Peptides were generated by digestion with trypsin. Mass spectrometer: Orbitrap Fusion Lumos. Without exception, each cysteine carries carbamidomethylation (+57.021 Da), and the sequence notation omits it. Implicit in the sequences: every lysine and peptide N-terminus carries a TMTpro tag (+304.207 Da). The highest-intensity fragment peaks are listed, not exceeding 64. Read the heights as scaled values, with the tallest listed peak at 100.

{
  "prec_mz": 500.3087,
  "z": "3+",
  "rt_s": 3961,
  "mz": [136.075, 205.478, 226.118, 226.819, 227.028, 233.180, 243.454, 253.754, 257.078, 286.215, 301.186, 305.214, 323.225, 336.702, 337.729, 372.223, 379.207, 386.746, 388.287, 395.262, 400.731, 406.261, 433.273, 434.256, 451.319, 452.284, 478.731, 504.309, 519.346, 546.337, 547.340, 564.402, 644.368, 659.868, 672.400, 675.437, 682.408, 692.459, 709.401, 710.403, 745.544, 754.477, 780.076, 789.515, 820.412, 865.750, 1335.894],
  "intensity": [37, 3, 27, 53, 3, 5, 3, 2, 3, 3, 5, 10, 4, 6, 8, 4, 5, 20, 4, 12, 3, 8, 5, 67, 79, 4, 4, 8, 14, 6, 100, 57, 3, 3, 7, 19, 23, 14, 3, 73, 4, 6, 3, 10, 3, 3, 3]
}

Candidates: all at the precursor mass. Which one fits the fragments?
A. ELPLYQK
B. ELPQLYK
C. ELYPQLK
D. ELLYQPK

Answer C: ELYPQLK. Matched b and y fragment ions: 3 for A, 3 for B, 8 for C and 3 for D.

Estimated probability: 99%
Matched peaks: 136.075: immonium Y; 226.118: internal PQ; 305.214: intact tag; 386.746: y4-NH3^2; 395.262: y4^2; 406.261: a1; 434.256: b1; 451.319: y1; 519.346: a2; 547.340: b2; 564.402: y2; 675.437: y3-NH3; 682.408: a3; 692.459: y3; 710.403: b3; 789.515: y4